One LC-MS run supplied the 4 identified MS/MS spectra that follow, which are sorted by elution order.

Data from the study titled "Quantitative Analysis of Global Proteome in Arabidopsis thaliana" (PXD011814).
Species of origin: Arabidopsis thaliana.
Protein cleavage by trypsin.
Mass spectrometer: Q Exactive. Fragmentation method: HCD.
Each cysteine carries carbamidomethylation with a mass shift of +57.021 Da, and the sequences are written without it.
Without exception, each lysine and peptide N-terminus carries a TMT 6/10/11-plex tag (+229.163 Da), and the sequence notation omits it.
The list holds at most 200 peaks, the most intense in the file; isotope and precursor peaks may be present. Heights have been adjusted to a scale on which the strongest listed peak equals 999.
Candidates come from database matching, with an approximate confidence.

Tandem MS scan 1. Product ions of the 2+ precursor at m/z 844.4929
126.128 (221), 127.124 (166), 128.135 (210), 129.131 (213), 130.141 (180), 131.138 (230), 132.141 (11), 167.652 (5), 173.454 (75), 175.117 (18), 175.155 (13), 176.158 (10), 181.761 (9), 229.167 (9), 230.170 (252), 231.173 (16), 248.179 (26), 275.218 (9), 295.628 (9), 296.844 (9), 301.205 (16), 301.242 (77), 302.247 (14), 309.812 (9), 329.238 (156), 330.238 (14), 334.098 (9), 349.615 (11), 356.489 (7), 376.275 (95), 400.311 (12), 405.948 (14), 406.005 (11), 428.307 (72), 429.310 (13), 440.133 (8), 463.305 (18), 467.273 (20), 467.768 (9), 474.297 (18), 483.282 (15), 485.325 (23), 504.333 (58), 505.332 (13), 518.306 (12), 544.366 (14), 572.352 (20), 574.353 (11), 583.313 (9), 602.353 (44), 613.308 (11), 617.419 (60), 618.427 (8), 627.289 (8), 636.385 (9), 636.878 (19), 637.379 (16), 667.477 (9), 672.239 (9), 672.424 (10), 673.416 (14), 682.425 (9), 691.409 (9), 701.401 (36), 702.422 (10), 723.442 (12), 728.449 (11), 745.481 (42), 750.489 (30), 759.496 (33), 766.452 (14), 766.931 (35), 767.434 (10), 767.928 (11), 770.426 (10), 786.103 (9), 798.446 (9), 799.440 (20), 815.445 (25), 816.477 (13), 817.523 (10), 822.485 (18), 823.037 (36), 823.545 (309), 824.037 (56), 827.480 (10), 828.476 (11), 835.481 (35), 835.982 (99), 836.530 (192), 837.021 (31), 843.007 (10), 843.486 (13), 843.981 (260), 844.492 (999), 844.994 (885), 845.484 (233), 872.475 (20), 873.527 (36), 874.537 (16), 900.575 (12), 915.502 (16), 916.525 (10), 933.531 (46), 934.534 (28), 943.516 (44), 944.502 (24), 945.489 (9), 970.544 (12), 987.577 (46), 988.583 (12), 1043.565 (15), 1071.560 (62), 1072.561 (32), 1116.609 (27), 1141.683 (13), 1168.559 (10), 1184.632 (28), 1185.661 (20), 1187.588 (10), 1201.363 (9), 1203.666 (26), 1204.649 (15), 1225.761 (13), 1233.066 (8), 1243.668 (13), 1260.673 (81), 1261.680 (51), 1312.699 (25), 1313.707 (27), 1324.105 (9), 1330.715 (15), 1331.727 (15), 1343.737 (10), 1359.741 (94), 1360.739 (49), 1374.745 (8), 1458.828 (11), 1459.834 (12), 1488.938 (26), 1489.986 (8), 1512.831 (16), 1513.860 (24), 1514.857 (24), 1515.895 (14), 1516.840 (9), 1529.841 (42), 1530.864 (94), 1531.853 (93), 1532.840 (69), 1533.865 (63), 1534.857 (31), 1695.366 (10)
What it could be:
1. VVGSENGAQLQK (confidence 0.99)
Monoisotopic mass: 1686.9670 Da; Precursor neutral mass: 1686.971 Da
Peak identities: 126.128 (reporter), 127.124 (reporter), 128.135 (reporter), 129.131 (reporter), 130.141 (reporter), 131.138 (reporter), 132.141 (reporter+i), 230.170 (intact tag), 231.173 (intact tag+i), 301.242 (a1), 302.247 (a1+i), 329.238 (b1), 330.238 (b1+i), 376.275 (y1), 400.311 (a2), 428.307 (b2), 429.310 (b2+i), 485.325 (b3), 504.333 (y2), 544.366 (a4), 572.352 (b4), 617.419 (y3), 618.427 (y3+i), 701.401 (b5), 728.449 (y4-NH3), 745.481 (y4), 815.445 (b6), 835.481 (parent-H2O(2+)), 835.982 (parent-NH3(2+)), 844.492 (parent(2+)), 844.994 (parent(2+)+i), 872.475 (b7), 873.527 (y6), 874.537 (y6+i), 915.502 (a8), 943.516 (b8), 970.544 (y7-NH3), 987.577 (y7), 988.583 (y7+i), 1043.565 (a9), 1071.560 (b9), 1072.561 (b9+i), 1116.609 (y8), 1184.632 (b10), 1185.661 (y9-H2O), 1203.666 (y9), 1243.668 (y10-NH3), 1260.673 (y10), 1261.680 (y10+i), 1312.699 (b11), 1313.707 (b11+i), 1359.741 (y11), 1360.739 (y11+i)

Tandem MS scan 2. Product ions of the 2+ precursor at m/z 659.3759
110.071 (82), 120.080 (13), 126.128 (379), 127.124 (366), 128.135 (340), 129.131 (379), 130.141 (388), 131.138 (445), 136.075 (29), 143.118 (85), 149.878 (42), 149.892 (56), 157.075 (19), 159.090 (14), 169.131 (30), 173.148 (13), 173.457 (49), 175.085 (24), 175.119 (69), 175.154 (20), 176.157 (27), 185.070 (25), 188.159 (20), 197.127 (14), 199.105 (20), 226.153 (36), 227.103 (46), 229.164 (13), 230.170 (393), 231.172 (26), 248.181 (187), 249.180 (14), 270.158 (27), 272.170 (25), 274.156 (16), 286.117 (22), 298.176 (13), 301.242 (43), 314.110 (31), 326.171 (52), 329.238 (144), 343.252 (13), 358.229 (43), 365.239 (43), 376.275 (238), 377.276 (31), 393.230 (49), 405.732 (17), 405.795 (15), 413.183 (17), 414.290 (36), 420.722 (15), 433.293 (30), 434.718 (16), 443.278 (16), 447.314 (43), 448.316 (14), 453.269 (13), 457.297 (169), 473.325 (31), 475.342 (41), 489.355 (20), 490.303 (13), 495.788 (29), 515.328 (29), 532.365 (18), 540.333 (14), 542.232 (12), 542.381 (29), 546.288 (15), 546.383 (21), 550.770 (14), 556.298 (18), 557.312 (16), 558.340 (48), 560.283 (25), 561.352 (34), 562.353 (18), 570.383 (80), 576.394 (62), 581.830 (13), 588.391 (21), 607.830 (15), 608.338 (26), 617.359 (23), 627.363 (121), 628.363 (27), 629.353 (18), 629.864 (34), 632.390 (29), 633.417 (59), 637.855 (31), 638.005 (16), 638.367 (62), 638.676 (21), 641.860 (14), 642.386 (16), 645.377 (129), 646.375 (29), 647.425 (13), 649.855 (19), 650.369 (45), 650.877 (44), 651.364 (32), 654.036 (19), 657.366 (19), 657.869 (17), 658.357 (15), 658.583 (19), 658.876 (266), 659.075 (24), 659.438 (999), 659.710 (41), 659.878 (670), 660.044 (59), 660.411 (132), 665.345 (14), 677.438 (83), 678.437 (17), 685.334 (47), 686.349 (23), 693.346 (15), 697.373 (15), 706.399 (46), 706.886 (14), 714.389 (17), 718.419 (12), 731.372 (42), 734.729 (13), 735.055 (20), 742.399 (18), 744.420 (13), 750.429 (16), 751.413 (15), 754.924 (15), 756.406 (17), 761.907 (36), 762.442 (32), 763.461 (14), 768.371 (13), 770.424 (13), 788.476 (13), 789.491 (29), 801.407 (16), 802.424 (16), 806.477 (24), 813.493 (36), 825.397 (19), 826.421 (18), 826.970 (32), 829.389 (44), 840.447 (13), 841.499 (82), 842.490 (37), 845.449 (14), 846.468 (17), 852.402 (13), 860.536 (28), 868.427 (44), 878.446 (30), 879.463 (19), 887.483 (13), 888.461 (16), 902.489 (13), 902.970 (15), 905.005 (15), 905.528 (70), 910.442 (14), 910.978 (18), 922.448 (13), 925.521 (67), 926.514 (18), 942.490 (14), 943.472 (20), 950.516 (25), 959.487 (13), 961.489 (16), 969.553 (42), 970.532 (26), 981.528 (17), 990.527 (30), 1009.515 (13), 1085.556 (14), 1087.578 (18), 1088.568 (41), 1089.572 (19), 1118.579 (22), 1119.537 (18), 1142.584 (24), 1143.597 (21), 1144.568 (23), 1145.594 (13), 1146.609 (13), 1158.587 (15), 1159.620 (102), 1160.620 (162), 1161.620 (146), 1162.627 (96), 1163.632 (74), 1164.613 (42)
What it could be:
1. YYEGSIK (confidence 0.90)
Monoisotopic mass: 1316.7382 Da; Precursor neutral mass: 1316.737 Da
Peak identities: 126.128 (reporter), 127.124 (reporter), 128.135 (reporter), 129.131 (reporter), 130.141 (reporter), 131.138 (reporter), 136.075 (immonium Y), 230.170 (intact tag), 231.172 (intact tag+i), 365.239 (a1), 376.275 (y1), 377.276 (y1+i), 393.230 (b1), 489.355 (y2), 556.298 (b2), 576.394 (y3), 633.417 (y4), 650.369 (parent-H2O(2+)), 650.877 (parent-H2O(2+)+i), 685.334 (b3), 762.442 (y5), 829.389 (b5), 925.521 (y6), 942.490 (b6)

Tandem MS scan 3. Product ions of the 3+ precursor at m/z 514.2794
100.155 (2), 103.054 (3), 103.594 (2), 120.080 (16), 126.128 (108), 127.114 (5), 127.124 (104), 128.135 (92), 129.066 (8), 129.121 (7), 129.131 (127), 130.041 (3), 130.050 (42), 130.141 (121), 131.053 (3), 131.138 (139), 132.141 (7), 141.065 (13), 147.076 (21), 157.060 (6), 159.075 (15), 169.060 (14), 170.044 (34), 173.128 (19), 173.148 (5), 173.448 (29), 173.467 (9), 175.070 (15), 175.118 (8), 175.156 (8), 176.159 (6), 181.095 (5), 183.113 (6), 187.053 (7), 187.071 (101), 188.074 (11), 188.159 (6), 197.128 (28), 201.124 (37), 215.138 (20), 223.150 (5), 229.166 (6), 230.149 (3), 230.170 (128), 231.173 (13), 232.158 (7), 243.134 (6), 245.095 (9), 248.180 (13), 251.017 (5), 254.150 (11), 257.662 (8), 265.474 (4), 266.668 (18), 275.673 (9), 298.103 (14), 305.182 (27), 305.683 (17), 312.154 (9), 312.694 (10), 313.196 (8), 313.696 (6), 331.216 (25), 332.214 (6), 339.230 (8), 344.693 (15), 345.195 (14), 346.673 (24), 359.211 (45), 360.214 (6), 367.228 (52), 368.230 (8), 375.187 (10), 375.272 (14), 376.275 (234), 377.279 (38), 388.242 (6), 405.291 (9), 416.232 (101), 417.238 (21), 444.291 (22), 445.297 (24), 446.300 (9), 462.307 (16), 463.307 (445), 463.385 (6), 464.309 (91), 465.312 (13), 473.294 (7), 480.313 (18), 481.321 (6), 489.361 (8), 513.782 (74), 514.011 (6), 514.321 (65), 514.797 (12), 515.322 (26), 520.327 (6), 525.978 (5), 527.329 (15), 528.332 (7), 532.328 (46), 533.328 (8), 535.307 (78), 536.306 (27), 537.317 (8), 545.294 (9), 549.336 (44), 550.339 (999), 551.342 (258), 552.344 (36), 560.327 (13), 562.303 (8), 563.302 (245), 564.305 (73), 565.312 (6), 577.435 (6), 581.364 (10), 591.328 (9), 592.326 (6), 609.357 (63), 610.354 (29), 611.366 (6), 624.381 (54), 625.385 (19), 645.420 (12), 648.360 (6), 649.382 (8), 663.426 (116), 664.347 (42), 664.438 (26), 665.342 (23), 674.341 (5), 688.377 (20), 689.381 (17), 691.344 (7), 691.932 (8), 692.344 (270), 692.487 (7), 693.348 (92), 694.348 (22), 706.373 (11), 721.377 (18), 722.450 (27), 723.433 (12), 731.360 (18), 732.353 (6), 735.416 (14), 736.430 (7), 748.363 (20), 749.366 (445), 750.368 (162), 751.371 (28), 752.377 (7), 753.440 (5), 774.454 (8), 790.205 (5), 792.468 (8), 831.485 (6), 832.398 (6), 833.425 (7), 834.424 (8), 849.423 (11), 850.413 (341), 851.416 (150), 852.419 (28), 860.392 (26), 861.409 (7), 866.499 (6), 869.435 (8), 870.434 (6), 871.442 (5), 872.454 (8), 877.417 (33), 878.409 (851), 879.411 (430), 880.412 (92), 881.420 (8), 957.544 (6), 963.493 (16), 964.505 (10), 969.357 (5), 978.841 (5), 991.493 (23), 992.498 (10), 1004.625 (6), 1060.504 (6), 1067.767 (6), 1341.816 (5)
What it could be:
1. EGFEGEISSK (confidence 0.99)
Monoisotopic mass: 1539.8186 Da; Precursor neutral mass: 1539.816 Da
Peak identities: 120.080 (immonium F), 126.128 (reporter), 127.124 (reporter), 128.135 (reporter), 129.131 (reporter), 130.141 (reporter), 131.138 (reporter), 132.141 (reporter+i), 147.076 (internal-SS-CO), 157.060 (internal-SS-H2O), 159.075 (internal-EG-CO), 169.060 (internal-EG-H2O), 173.128 (internal-IS-CO), 175.070 (internal-SS), 183.113 (internal-IS-H2O), 187.071 (internal-EG), 188.074 (internal-EG+i), 201.124 (internal-IS), 215.138 (internal-EI-CO), 223.150 (y2-H2O(2+)), 230.170 (intact tag), 231.173 (intact tag+i), 232.158 (y2(2+)), 243.134 (internal-EI), 266.668 (y3-H2O(2+)), 275.673 (y3(2+)), 331.216 (a1), 332.214 (y4(2+)), 359.211 (b1), 360.214 (b1+i), 376.275 (y1), 377.279 (y1+i), 388.242 (a2), 416.232 (b2), 417.238 (b2+i), 445.297 (y2-H2O), 446.300 (y2-H2O+i), 463.307 (y2), 464.309 (y2+i), 465.312 (y2+2i), 532.328 (y3-H2O), 533.328 (y3-H2O+i), 535.307 (a3), 536.306 (a3+i), 545.294 (b3-H2O), 550.339 (y3), 551.342 (y3+i), 552.344 (y3+2i), 563.302 (b3), 564.305 (b3+i), 565.312 (b3+2i), 663.426 (y4), 664.347 (a4), 692.344 (b4), 693.348 (b4+i), 694.348 (b4+2i), 731.360 (b5-H2O), 749.366 (b5), 750.368 (b5+i), 751.371 (b5+2i), 752.377 (b5+3i), 774.454 (y5-H2O), 792.468 (y5), 850.413 (a6), 851.416 (a6+i), 852.419 (a6+2i), 860.392 (b6-H2O), 878.409 (b6), 879.411 (b6+i), 880.412 (b6+2i), 881.420 (b6+3i), 963.493 (a7), 964.505 (a7+i), 991.493 (b7), 992.498 (b7+i), 1060.504 (b8-H2O)

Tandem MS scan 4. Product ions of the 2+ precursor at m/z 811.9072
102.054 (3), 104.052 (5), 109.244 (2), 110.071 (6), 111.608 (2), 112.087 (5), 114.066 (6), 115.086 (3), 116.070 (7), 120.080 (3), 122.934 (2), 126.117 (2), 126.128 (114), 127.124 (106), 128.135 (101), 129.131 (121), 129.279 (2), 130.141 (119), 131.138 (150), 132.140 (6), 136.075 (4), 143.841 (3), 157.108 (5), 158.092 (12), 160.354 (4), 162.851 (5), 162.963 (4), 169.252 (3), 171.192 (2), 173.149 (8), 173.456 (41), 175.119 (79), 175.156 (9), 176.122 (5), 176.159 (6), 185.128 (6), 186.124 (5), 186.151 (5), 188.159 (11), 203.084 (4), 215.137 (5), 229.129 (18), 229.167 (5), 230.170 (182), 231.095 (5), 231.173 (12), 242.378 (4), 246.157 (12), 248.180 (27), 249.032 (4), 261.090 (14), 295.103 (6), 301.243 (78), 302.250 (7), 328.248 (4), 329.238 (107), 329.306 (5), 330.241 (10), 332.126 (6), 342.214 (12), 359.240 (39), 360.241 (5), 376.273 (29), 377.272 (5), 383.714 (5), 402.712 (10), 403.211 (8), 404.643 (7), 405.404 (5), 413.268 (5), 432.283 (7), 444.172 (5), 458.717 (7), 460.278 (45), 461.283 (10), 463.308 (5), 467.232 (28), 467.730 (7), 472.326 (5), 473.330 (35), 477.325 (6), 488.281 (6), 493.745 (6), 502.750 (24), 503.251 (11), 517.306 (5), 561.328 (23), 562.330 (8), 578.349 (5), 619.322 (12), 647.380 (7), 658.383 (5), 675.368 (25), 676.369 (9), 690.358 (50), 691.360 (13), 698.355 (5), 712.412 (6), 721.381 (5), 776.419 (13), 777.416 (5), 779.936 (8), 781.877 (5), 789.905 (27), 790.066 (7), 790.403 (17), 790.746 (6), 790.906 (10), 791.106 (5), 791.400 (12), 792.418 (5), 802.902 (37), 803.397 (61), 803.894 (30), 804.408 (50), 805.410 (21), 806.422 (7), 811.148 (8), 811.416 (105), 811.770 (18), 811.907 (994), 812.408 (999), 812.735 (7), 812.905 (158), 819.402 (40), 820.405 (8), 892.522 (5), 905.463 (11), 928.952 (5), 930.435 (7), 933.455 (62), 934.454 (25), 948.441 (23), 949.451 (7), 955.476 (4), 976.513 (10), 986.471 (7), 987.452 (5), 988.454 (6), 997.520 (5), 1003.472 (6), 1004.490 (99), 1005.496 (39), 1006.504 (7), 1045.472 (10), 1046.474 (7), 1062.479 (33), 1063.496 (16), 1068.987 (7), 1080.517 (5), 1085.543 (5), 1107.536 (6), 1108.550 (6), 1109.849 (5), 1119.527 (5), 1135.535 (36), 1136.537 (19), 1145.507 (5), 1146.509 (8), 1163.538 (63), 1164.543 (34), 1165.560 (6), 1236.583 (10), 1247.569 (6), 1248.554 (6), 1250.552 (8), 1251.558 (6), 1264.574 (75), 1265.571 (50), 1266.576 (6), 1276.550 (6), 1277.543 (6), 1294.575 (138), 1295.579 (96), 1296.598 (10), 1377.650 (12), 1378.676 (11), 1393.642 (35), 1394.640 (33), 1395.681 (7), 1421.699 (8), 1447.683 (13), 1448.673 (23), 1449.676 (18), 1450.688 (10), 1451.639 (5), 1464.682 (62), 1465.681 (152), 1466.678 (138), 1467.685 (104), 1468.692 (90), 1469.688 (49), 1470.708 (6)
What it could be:
1. VMTNEEAMEIAR (confidence 0.99)
Monoisotopic mass: 1621.8007 Da; Precursor neutral mass: 1621.800 Da
Peak identities: 102.054 (immonium E), 104.052 (immonium M), 112.087 (immonium R-NH3), 126.117 (reporter), 126.128 (reporter), 127.124 (reporter), 128.135 (reporter), 129.131 (reporter), 130.141 (reporter), 131.138 (reporter), 132.140 (reporter+i), 157.108 (y1-H2O), 158.092 (y1-NH3), 175.119 (y1), 176.122 (y1+i), 185.128 (internal-IA), 203.084 (internal-AM), 229.129 (y2-NH3), 230.170 (intact tag), 231.173 (intact tag+i), 246.157 (y2), 261.090 (internal-ME), 301.243 (a1), 302.250 (a1+i), 329.238 (b1), 330.241 (b1+i), 332.126 (internal-EAM), 342.214 (y3-NH3), 359.240 (y3), 360.241 (y3+i), 432.283 (a2), 444.172 (internal-NEEA), 460.278 (b2), 461.283 (b2+i), 488.281 (y4), 561.328 (b3), 562.330 (b3+i), 619.322 (y5), 675.368 (b4), 676.369 (b4+i), 690.358 (y6), 691.360 (y6+i), 802.902 (parent-H2O(2+)), 803.397 (parent-NH3(2+)), 803.894 (parent-NH3(2+)+i), 811.907 (parent(2+)), 812.408 (parent(2+)+i), 812.905 (parent(2+)+2i), 819.402 (y7), 820.405 (y7+i), 905.463 (a6), 930.435 (y8-H2O), 933.455 (b6), 934.454 (b6+i), 948.441 (y8), 949.451 (y8+i), 986.471 (b7-H2O), 1004.490 (b7), 1005.496 (b7+i), 1006.504 (b7+2i), 1062.479 (y9), 1107.536 (a8), 1135.535 (b8), 1136.537 (b8+i), 1146.509 (y10-NH3), 1163.538 (y10), 1164.543 (y10+i), 1236.583 (a9), 1264.574 (b9), 1265.571 (b9+i), 1266.576 (b9+2i), 1277.543 (y11-NH3), 1294.575 (y11), 1295.579 (y11+i), 1377.650 (b10)